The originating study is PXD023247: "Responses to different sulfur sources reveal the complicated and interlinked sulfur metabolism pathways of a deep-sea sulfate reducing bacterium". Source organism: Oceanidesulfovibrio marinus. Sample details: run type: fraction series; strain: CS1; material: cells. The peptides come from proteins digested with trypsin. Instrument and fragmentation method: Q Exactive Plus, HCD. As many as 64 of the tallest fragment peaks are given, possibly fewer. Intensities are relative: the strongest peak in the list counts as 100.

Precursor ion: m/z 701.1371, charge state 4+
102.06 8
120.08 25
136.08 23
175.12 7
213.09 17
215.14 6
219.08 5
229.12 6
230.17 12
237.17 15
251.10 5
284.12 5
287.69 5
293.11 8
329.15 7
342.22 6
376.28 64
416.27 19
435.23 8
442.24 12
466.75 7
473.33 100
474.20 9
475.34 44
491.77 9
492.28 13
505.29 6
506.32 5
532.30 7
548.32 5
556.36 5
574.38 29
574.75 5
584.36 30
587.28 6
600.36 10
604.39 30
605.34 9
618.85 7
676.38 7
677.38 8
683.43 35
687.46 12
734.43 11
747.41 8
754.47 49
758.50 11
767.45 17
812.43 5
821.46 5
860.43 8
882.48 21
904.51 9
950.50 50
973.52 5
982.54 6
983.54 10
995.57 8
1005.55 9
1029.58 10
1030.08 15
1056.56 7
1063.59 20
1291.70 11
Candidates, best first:
1. (+229.16)-SVPAVAPDFNLDVEAM(+15.99)AAAITPK(+229.16) (good)
Mods: a TMT 6/10/11-plex tag on the N-terminus, oxidation on M16 and a TMT 6/10/11-plex tag on K23
Molecular formula: C120[13C]8H207N27[15N]2O38S
Calculated mass: 2800.5087 Da
Precursor mass error: +3.8 ppm
Matched intensity: 49%
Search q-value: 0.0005
Stretches of unproven order: S1-V2, P3-A4, P7-A18
Matched peaks: 102.06 [imm(E)], 120.08 [imm(F)], 213.09 [int. PD], 215.14 [int. IT], 219.08 [int. AM(+15.99)], 229.12 [int. LD], 230.17 [whole tag], 237.17 [y2^2], 284.12 [int. APD], 287.69 [y3^2], 376.28 [y1], 416.27 [b2], 473.33 [y2], 474.20 [int. PDFN], 556.36 [y3-H2O], 574.38 [y3], 584.36 [b4], 587.28 [int. PDFNL], 683.43 [b5], 687.46 [y4], 754.47 [b6], 758.50 [y5]